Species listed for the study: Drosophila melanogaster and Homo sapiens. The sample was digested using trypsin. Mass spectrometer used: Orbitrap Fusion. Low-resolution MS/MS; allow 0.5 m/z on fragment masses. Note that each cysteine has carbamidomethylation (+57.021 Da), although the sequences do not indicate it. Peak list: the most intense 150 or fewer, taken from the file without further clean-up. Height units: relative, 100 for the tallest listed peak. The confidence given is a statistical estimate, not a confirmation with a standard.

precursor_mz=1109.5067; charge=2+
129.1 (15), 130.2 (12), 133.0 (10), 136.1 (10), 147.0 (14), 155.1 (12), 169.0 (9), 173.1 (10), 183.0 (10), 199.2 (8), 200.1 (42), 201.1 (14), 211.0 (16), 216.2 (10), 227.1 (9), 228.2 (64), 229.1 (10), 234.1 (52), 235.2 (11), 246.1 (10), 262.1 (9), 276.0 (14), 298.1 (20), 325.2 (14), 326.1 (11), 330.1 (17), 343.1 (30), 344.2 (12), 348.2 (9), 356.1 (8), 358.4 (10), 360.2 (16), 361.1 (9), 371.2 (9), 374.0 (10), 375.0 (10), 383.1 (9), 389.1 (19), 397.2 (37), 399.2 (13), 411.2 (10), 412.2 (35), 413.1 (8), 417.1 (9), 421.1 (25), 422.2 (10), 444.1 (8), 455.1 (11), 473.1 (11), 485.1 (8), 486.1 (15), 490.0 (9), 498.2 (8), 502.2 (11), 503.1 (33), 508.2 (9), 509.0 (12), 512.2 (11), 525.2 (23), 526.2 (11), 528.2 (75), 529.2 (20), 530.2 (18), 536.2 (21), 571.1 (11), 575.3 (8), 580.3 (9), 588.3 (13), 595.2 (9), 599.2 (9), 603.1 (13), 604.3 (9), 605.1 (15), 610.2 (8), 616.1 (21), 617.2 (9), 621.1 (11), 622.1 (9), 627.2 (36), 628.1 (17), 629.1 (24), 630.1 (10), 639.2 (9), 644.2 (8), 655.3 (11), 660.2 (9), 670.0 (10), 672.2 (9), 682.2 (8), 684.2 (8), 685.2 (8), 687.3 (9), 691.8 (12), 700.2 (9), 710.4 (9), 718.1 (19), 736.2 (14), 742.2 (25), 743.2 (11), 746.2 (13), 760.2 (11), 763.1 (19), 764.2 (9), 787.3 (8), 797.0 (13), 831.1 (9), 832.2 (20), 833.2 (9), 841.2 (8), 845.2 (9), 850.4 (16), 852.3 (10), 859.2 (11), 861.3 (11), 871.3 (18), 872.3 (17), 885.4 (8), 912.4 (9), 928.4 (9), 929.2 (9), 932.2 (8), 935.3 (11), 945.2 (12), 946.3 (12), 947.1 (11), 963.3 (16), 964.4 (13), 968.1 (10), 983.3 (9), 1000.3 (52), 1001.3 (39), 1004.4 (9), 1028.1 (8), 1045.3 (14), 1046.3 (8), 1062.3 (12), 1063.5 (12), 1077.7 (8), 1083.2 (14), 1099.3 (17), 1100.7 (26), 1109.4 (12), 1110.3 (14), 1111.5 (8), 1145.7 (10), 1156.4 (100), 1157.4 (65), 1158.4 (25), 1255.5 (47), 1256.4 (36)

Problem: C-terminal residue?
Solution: The residue is lysine (K).

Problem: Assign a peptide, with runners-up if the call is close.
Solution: NLDCIM[+15.9949]SIVGVEEDVMYSK
Assignment confidence: confident, 99%
Other contenders: -

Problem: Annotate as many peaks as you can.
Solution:
| m/z | ion |
|---|---|
| 136.1 | Imm-Y |
| 147.0 | y1 |
| 200.1 | a2 |
| 211.0 | b2-17 |
| 228.2 | b2 |
| 234.1 | y2 |
| 325.2 | b3-18 |
| 343.1 | b3 |
| 397.2 | y3 |
| 485.1 | b4-18 |
| 486.1 | b4-17 |
| 503.1 | b4 |
| 528.2 | y4 |
| 529.2 | y4 13C |
| 588.3 | a5 |
| 599.2 | b5-17 |
| 610.2 | y5-17 |
| 616.1 | b5 |
| 617.2 | b5 13C |
| 627.2 | y5 |
| 628.1 | y5 13C |
| 742.2 | y6 |
| 743.2 | y6 13C |
| 746.2 | b6-17 |
| 763.1 | b6 |
| 764.2 | b6 13C |
| 832.2 | b7-18 |
| 850.4 | b7 |
| 871.3 | y7 |
| 935.3 | a8 |
| 963.3 | b8 |
| 1000.3 | y8 |
| 1001.3 | y8 13C |
| 1045.3 | b9-17 |
| 1046.3 | b9-17 13C |
| 1062.3 | b9 |
| 1099.3 | y9 |
| 1100.7 | p-18(2+) |
| 1156.4 | y10 |
| 1157.4 | y10 13C |
| 1255.5 | y11 |
| 1256.4 | y11 13C |